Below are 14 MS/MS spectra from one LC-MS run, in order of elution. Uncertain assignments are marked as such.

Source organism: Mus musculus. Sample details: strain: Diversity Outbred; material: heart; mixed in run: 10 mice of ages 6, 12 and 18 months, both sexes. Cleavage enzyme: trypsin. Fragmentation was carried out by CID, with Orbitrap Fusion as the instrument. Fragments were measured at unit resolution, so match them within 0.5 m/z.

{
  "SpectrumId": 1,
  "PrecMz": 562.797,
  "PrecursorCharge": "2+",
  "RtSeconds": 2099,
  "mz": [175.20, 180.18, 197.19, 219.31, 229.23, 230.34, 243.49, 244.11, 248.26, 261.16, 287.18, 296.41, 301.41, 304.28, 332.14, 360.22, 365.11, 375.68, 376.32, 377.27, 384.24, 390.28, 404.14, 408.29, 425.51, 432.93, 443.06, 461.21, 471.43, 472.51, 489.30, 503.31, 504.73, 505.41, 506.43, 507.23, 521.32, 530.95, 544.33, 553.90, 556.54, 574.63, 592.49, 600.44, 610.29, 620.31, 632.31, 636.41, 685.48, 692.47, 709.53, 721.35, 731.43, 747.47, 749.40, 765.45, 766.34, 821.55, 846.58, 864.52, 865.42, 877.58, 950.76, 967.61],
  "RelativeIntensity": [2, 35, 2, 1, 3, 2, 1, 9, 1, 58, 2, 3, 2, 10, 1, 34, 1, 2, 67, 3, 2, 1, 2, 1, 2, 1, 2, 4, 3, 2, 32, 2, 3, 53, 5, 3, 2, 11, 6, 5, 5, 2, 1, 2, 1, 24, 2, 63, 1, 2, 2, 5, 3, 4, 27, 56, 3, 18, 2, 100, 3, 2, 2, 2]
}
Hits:
- LM[Oxidation]VEMEK[TMT6plex] - 99%
Modifications: oxidation on M2 and a TMT 6/10/11-plex tag on K7 | Share of listed intensity explained: 78% | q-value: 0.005
Assigned peaks: 244.11 [b2-NH3]; 261.16 [b2]; 360.22 [b3]; 376.32 [y1]; 377.27 [y1 isotope]; 461.21 [a4]; 489.30 [b4]; 505.41 [y2]; 553.90 [parent-H2O 2+]; 620.31 [b5]; 636.41 [y3]; 721.35 [a6]; 731.43 [b6-H2O]; 747.47 [y4-H2O]; 749.40 [b6]; 765.45 [y4]; 766.34 [y4 isotope]; 864.52 [y5]; 865.42 [y5 isotope]

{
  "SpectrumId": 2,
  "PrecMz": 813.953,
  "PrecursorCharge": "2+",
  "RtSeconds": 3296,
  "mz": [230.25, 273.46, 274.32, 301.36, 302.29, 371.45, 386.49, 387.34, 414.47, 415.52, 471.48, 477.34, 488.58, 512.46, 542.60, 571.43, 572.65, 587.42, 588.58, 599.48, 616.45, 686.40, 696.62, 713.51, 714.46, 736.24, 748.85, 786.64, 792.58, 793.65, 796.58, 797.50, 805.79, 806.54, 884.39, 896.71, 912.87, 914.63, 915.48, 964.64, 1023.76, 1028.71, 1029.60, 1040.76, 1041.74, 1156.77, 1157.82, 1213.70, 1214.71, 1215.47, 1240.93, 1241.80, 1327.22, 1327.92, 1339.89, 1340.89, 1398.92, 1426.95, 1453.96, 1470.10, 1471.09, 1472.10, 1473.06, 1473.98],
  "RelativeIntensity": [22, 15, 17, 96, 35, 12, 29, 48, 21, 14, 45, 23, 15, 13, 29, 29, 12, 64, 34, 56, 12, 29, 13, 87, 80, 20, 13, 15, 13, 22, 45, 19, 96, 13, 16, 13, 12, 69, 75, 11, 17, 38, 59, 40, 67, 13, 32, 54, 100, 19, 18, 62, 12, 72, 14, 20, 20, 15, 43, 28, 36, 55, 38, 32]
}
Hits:
- [TMT6plex]-ALGQNPTQ[Deamidated]AEVLR - 85%
- [TMT6plex]-ALGQN[Deamidated]PTQAEVLR - 10%
Localization is not certain.
Modifications: a TMT 6/10/11-plex tag on the N-terminus and deamidation on Q8 | Share of listed intensity explained: 35% | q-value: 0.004
Assigned peaks, taking the likeliest candidate: 273.46 [a1]; 301.36 [b1]; 386.49 [a2]; 387.34 [y3]; 414.47 [b2]; 471.48 [b3]; 571.43 [a4]; 587.42 [y5]; 599.48 [b4]; 696.62 [b5-NH3]; 713.51 [b5]; 792.58 [b6-H2O]; 793.65 [b6-NH3]; 914.63 [y8]; 1028.71 [y9]; 1040.76 [b8]; 1156.77 [y10]; 1213.70 [y11]; 1339.89 [b11]

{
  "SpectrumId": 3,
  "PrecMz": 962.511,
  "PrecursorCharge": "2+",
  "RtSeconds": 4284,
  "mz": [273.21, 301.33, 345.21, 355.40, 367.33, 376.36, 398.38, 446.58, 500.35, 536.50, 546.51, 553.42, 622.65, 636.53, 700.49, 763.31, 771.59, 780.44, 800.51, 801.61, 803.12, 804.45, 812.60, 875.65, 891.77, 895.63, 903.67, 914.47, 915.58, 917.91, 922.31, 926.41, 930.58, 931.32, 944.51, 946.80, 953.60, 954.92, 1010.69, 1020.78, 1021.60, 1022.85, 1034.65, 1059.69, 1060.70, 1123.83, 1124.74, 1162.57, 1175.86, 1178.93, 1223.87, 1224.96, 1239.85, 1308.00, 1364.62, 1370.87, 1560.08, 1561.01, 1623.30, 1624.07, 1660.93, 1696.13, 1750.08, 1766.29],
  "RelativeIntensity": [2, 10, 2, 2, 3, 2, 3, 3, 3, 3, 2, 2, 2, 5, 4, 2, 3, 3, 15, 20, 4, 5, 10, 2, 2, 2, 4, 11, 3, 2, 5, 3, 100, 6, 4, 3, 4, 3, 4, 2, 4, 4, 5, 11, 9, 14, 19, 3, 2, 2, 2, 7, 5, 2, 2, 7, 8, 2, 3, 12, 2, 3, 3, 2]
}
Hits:
- [TMT6plex]-APGVMDNPLVM[Oxidation]HQLR picked at isotope +1 - 99%
Modifications: a TMT 6/10/11-plex tag on the N-terminus and oxidation on M11 | Share of listed intensity explained: 22% | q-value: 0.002
Assigned peaks: 301.33 [b1]; 553.42 [y4]; 700.49 [y5]; 800.51 [b6]; 895.63 [y7-NH3]; 914.47 [b7]; 915.58 [b7 isotope]; 1123.83 [y9]; 1124.74 [b9]; 1223.87 [b10]; 1370.87 [b11]

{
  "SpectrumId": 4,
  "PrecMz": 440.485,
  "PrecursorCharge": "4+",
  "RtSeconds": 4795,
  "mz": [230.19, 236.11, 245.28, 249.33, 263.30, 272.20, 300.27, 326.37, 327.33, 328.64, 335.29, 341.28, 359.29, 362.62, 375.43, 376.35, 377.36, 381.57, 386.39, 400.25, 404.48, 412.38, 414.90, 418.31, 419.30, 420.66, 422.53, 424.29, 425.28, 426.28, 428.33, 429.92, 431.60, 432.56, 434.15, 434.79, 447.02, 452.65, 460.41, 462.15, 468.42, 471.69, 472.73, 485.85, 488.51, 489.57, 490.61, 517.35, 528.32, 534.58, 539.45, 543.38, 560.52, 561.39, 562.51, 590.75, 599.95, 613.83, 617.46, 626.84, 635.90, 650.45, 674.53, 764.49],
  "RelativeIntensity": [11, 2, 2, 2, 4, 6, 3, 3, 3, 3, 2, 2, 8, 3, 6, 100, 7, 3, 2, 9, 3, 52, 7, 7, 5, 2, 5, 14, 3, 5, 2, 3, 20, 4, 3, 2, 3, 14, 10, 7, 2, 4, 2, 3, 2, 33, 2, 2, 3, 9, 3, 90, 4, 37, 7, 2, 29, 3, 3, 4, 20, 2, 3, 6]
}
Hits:
- [TMT6plex]-ETTLDDISQIK[TMT6plex], carrying a calcium ion in place of two protons (+37.947 Da) at an undetermined site - 90%
Assigned peaks: 376.35 [y1]; 377.36 [y1 isotope]; 400.25 [y5-H2O 2+]; 460.41 [b2]; 485.85 [y6 2+]; 489.57 [y2]; 490.61 [y2 isotope]; 543.38 [y7 2+]; 561.39 [b3]; 562.51 [b3 isotope]; 599.95 [y8 2+]; 617.46 [y3]; 635.90 [b9 2+]; 650.45 [y9 2+]; 674.53 [b4]

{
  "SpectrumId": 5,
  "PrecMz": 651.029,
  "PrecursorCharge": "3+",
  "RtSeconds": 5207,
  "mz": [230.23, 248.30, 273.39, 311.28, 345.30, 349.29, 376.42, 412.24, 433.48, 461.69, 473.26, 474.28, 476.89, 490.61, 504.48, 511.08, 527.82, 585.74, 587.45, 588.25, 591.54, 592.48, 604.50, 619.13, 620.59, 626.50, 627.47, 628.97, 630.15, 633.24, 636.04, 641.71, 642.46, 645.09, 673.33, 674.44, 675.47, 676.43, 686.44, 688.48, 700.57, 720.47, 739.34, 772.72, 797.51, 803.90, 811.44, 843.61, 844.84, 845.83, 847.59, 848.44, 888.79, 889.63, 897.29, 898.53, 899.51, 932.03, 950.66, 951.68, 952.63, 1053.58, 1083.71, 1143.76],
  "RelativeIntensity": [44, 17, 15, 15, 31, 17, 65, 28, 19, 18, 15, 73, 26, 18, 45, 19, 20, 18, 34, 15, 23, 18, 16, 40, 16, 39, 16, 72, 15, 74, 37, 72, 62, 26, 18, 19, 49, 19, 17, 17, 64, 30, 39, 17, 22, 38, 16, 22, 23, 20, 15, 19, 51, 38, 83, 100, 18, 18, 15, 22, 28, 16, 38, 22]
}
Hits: unassigned

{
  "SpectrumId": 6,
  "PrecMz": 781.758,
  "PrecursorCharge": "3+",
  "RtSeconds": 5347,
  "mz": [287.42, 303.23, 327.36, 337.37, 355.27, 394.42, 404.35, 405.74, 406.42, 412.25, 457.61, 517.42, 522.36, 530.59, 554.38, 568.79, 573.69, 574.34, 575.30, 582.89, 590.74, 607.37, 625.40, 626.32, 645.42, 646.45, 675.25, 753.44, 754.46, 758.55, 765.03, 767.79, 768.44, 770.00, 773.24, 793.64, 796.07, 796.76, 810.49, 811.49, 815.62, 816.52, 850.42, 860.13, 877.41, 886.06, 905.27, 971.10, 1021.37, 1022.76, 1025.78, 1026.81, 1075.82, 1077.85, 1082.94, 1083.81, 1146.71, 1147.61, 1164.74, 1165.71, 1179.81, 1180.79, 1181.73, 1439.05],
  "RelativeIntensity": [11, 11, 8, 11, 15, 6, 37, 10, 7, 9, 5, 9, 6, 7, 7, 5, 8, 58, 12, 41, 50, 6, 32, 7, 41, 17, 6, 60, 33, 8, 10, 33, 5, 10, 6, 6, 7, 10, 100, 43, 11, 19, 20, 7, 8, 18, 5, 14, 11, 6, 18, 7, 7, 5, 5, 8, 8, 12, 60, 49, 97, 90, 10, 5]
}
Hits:
- [TMT6plex]-GPP[Oxidation]GAQGPP[Oxidation]GSPGPLGIAGLTGAR - 65%
Assigned peaks: 303.23 [y3]; 404.35 [y4]; 405.74 [b7 2+]; 517.42 [y5]; 554.38 [b4]; 574.34 [y6]; 575.30 [y6 isotope]; 582.89 [b11 2+]; 590.74 [y13 2+]; 607.37 [b5-H2O]; 625.40 [b5]; 626.32 [b5 isotope]; 645.42 [y7]; 646.45 [y7 isotope]; 753.44 [b6]; 754.46 [b6 isotope]; 758.55 [y8]; 765.03 [b15 2+]; 767.79 [y17 2+]; 793.64 [b16 2+]; 796.07 [y18 2+]; 810.49 [b7]; 811.49 [b7 isotope]; 815.62 [y9]; 850.42 [b17 2+]; 860.13 [y19 2+]; 905.27 [b19-H2O 2+]; 1021.37 [b21 2+]; 1025.78 [y11]; 1026.81 [y11 isotope]; 1146.71 [b11-H2O]; 1147.61 [b11-NH3]; 1164.74 [b11]; 1165.71 [b11 isotope]; 1179.81 [y13]; 1180.79 [y13 isotope]

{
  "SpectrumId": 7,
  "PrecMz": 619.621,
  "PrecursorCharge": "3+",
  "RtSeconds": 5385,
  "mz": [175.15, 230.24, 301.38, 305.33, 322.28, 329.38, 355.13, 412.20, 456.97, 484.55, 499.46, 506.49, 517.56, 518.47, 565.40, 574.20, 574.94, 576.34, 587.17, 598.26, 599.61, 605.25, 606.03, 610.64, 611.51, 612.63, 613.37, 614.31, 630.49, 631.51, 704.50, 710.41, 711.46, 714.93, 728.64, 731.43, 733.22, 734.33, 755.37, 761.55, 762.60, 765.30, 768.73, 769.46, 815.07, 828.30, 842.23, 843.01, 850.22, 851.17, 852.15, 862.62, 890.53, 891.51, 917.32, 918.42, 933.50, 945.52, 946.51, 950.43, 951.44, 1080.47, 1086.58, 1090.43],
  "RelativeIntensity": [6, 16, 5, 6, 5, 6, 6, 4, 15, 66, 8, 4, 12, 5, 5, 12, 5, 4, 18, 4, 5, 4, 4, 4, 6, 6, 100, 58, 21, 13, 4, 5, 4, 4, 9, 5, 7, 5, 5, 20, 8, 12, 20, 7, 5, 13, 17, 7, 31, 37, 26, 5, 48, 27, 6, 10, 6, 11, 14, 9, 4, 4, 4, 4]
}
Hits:
- [TMT6plex]-VTSLMEGC[Carbamidomethyl]DYQFR plus a sodium ion in place of a proton (+21.982 Da), site not determined - 90%
Assigned peaks: 175.15 [y1]; 301.38 [a1]; 322.28 [y2]; 329.38 [b1]; 484.55 [y7 2+]; 499.46 [b3-H2O]; 613.37 [y4]; 630.49 [b4]; 704.50 [b10 2+]; 761.55 [b5]; 762.60 [b5 isotope]; 765.30 [y12 2+]; 768.73 [b11 2+]; 842.23 [b12 2+]; 890.53 [b6]; 891.51 [b6 isotope]; 950.43 [y7-NH3]; 951.44 [y7-NH3 isotope]

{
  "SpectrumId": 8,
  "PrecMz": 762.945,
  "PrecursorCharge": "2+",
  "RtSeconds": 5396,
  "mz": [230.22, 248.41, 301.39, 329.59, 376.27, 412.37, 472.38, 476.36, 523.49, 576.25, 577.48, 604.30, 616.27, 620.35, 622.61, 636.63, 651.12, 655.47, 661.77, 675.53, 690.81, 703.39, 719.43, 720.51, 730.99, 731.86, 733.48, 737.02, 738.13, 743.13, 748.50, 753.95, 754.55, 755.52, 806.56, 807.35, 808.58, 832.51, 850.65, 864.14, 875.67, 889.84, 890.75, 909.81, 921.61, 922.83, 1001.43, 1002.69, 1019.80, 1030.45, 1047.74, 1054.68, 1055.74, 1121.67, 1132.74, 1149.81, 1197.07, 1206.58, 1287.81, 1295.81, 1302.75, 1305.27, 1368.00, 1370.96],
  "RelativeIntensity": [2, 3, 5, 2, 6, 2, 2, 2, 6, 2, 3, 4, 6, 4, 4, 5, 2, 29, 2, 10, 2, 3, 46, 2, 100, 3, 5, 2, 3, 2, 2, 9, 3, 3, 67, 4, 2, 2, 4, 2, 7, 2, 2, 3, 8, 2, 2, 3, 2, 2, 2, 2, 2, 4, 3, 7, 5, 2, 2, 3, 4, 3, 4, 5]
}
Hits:
- [TMT6plex]-VM[Oxidation]QN[Deamidated]GLLFK[TMT6plex] - 98%
Modifications: a TMT 6/10/11-plex tag on the N-terminus, oxidation on M2, deamidation on N4 and a TMT 6/10/11-plex tag on K9 | Share of listed intensity explained: 40% | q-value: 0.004
Assigned peaks: 301.39 [a1]; 376.27 [y1]; 476.36 [b2]; 523.49 [y2]; 576.25 [a3]; 604.30 [b3]; 636.63 [y3]; 719.43 [b4]; 720.51 [b4 isotope]; 748.50 [a5]; 753.95 [parent-H2O 2+]; 806.56 [y5]; 921.61 [y6]; 1002.69 [b7]; 1121.67 [a8]; 1132.74 [b8-NH3]; 1149.81 [b8]

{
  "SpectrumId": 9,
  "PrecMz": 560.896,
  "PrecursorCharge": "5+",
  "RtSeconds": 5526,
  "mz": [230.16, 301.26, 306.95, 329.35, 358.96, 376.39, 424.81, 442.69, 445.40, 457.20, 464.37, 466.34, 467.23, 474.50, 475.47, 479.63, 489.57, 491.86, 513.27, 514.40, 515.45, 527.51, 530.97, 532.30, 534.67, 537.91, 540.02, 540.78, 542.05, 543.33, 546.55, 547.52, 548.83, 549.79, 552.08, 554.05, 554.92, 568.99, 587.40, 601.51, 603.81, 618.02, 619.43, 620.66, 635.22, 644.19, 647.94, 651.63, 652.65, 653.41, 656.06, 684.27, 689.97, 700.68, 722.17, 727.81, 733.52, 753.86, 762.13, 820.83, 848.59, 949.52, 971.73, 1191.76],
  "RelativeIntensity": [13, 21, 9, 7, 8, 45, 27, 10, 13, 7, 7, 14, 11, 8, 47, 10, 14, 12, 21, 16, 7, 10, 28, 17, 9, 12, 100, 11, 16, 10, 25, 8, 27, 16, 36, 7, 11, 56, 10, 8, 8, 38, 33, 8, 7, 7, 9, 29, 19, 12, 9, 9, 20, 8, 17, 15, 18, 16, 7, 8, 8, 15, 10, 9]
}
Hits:
- [TMT6plex]-SQSSNDTFPTAMHIAAAVEVHK[TMT6plex] picked at isotope +1 - 99%
Modifications: a TMT 6/10/11-plex tag on the N-terminus and a TMT 6/10/11-plex tag on K22 | Share of listed intensity explained: 39% | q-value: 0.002
Assigned peaks: 306.95 [y3 2+]; 376.39 [y1]; 445.40 [b2]; 475.47 [b7 2+]; 491.86 [y7 2+]; 513.27 [y2]; 527.51 [y8 2+]; 532.30 [b3]; 568.99 [y14 3+]; 618.02 [y15 3+]; 619.43 [b4]; 651.63 [y16 3+]; 689.97 [y17 3+]; 733.52 [b5]; 753.86 [y12 2+]; 848.59 [b6]; 949.52 [b7]; 971.73 [b17-H2O 2+]

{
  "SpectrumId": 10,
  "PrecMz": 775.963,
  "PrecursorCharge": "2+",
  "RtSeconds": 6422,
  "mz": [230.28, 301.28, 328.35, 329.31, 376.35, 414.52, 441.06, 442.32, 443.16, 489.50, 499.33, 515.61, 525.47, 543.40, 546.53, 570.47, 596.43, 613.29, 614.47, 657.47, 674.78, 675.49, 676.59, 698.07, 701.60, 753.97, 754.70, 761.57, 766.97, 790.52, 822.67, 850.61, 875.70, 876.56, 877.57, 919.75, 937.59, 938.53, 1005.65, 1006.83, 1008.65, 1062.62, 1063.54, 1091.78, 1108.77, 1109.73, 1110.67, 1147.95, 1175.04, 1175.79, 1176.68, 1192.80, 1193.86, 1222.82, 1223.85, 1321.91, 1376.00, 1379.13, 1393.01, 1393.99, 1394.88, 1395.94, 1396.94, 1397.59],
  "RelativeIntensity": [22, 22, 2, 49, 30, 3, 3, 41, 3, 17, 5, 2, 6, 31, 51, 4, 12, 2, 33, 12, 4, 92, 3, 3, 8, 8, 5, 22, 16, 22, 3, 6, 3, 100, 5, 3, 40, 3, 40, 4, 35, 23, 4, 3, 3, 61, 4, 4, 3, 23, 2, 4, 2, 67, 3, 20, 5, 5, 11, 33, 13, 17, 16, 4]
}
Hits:
- [TMT6plex]-VITAFN[Deamidated]EGLK[TMT6plex] - 99%
Modifications: a TMT 6/10/11-plex tag on the N-terminus, deamidation on N6 and a TMT 6/10/11-plex tag on K10 | Share of listed intensity explained: 80% | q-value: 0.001
Assigned peaks: 301.28 [a1]; 329.31 [b1]; 376.35 [y1]; 414.52 [a2]; 442.32 [b2]; 443.16 [b2 isotope]; 489.50 [y2]; 525.47 [b3-H2O]; 543.40 [b3]; 546.53 [y3]; 596.43 [b4-H2O]; 614.47 [b4]; 657.47 [y4-H2O]; 675.49 [y4]; 676.59 [y4 isotope]; 761.57 [b5]; 766.97 [parent-H2O 2+]; 790.52 [y5]; 876.56 [b6]; 877.57 [b6 isotope]; 937.59 [y6]; 938.53 [y6 isotope]; 1005.65 [b7]; 1006.83 [b7 isotope]; 1008.65 [y7]; 1062.62 [b8]; 1063.54 [b8 isotope]; 1091.78 [y8-H2O]; 1109.73 [y8]; 1110.67 [y8 isotope]; 1175.79 [b9]; 1176.68 [b9 isotope]; 1222.82 [y9]; 1223.85 [y9 isotope]

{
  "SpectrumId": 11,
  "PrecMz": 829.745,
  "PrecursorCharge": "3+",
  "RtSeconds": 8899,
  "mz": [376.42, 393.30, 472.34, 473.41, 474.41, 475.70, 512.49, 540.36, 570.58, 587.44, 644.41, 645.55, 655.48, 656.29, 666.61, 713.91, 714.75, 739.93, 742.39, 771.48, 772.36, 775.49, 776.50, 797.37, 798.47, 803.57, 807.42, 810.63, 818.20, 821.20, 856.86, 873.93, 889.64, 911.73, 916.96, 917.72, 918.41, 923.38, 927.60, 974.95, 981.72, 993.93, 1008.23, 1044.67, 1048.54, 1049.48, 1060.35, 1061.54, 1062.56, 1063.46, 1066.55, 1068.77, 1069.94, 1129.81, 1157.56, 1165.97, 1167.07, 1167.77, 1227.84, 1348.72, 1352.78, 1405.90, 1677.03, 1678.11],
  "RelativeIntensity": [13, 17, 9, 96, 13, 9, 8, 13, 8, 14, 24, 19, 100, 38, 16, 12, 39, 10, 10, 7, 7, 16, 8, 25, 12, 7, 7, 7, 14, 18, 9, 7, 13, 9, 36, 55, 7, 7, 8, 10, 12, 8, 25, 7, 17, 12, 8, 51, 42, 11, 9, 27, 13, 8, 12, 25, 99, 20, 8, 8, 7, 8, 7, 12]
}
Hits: none found

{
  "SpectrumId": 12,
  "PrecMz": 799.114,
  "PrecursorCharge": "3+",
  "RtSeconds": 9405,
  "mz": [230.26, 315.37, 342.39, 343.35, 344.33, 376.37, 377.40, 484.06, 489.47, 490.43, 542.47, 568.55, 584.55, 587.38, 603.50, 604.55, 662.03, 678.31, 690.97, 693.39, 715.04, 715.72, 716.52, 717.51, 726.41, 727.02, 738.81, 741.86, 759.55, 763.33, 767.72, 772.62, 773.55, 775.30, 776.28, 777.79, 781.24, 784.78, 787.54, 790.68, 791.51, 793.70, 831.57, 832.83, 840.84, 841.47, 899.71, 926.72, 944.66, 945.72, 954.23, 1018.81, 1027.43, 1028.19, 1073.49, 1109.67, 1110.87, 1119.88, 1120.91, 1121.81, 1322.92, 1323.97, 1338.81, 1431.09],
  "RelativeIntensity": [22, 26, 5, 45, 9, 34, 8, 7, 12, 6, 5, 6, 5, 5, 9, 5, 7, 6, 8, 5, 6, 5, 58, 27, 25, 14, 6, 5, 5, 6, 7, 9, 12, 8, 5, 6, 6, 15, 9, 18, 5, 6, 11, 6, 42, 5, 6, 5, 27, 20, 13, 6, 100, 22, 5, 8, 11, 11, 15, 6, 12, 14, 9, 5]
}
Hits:
- [TMT6plex]-LPQFGISTPGSDLDINIK[TMT6plex] plus a sodium ion in place of a proton (+21.982 Da), site not determined - 90%
Assigned peaks: 315.37 [a1]; 343.35 [b1]; 376.37 [y1]; 377.40 [y1 isotope]; 489.47 [y2]; 568.55 [b3]; 603.50 [y3]; 662.03 [y10 2+]; 716.52 [y4]; 717.51 [y4 isotope]; 726.41 [b12 2+]; 772.62 [b5]; 831.57 [y5]; 840.84 [b14 2+ or y14 2+]; 926.72 [y6-H2O]; 944.66 [y6]; 945.72 [y6 isotope]; 954.23 [b16 2+]; 1027.43 [y17 2+]; 1322.92 [y10]

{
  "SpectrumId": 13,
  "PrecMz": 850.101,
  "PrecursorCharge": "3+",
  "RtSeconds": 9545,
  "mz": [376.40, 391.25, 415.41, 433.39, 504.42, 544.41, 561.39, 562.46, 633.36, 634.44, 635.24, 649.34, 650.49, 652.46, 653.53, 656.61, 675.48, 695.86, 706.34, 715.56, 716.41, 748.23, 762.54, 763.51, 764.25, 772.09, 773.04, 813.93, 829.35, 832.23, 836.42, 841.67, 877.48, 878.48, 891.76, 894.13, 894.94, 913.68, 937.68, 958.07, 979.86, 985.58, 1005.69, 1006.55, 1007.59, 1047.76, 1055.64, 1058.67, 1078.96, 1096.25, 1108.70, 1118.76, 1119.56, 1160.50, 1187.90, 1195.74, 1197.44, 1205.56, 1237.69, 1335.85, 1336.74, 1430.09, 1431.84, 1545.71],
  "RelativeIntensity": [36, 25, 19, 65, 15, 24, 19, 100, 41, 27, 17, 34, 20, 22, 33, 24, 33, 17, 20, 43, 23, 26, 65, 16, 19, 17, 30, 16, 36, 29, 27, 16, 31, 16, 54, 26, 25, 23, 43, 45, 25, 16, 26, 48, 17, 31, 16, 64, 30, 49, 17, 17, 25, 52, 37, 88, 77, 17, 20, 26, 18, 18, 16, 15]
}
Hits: not identified

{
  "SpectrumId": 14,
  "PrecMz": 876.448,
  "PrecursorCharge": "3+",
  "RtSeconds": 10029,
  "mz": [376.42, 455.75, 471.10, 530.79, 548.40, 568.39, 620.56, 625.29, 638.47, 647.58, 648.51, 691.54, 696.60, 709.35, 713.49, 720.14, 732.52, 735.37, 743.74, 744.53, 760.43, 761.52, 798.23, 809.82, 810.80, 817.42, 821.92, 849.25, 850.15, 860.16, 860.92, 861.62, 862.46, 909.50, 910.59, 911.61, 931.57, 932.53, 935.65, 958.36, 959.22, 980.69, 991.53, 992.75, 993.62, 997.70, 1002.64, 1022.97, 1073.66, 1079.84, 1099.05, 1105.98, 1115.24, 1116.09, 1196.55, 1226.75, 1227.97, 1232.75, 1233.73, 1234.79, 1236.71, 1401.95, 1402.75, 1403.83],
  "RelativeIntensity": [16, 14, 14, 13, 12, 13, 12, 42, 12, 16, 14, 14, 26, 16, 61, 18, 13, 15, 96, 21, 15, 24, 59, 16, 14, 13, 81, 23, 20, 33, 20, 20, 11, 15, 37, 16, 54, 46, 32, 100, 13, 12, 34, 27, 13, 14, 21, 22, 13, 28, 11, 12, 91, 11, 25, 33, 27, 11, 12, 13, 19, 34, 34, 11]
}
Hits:
- [TMT6plex]-QPLQITSTQPAC[Carbamidomethyl]AAPVELAYAF plus a sodium ion in place of a proton (+21.982 Da), site not determined - 90%
Assigned peaks: 471.10 [y4]; 568.39 [b3]; 696.60 [b4]; 735.37 [y6]; 849.25 [b14 2+]; 910.59 [b6]; 911.61 [b6 isotope]; 931.57 [y8]; 980.69 [b7-NH3]; 997.70 [b7]; 1002.64 [y9]; 1022.97 [b17 2+]; 1073.66 [y10]; 1196.55 [b20 2+]; 1226.75 [b9]; 1233.73 [y11]; 1401.95 [y13]